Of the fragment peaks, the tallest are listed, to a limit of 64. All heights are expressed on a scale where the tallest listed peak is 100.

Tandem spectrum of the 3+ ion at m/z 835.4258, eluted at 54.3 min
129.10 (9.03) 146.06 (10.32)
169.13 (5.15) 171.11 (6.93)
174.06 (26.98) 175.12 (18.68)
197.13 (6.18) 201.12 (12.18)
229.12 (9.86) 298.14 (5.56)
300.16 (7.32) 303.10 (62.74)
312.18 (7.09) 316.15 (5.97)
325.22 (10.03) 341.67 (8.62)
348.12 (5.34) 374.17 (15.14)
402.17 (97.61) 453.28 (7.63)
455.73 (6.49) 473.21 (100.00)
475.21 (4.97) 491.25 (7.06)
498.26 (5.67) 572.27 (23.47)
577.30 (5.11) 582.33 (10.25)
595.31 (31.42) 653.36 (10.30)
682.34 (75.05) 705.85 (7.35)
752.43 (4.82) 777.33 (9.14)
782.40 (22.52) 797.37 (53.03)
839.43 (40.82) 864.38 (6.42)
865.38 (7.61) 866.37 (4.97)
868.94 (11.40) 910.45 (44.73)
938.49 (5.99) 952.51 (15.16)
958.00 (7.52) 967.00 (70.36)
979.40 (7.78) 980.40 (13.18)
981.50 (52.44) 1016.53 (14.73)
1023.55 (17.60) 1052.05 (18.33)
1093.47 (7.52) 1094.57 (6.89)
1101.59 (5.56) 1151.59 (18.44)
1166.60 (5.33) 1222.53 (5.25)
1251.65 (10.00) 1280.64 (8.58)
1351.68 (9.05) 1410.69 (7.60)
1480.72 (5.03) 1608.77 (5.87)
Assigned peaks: 175.12 (y1) | 312.18 (y2) | 498.26 (y3) | 595.31 (y4) | 682.34 (y5) | 341.67 (y5²⁺) | 797.37 (y6) | 910.45 (y7) | 455.73 (y7²⁺) | 981.50 (y8) | 491.25 (y8²⁺) | 1094.57 (y9) | 1151.59 (y10) | 1280.64 (y11) | 1351.68 (y12) | 1480.72 (y13) | 1608.77 (y14) | 868.94 (y15²⁺) | 967.00 (y17²⁺) | 1016.53 (y18²⁺) | 1052.05 (y19²⁺) | 1101.59 (y20²⁺) | 174.06 (b1) | 303.10 (b2) | 402.17 (b3) | 473.21 (b4) | 572.27 (b5) | 577.30 (b10²⁺) | 1410.69 (b13) | 705.85 (b13²⁺) | 958.00 (y17-H2O²⁺) | 146.06 (a1) | 374.17 (a3) | 169.13 (internal VP-CO) | 171.11 (internal VA) | 197.13 (internal VP) | 201.12 (internal EV-CO) | 229.12 (internal EV) | 298.14 (internal LDS-H2O) | 300.16 (internal EVA) | 316.15 (internal LDS) | 325.22 (internal PVK) | 453.28 (internal PVKQ) | 582.33 (internal PVKQE) | 653.36 (internal PVKQEA)
Likeliest peptide: [Acetyl]-MEVAVPVKQEAEGLALDSPWHR
Est. probability: 0.99
Mods: acetylation on the N-terminus; Elemental formula: C111H174N30O34S; Precursor error: +1.0 ppm; Explained intensity: 82%; Backbone bonds with an ion: 20 of 21; Protein match: Zinc finger protein 444 (ZNF444, Q8N0Y2); Location: 1-22; Precursor neutral mass: 2503.256 Da; Residues the ladder does not order: P6-V7

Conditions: The biological source of the sample is Homo sapiens. The peptides come from proteins digested with trypsin. These are HCD spectra.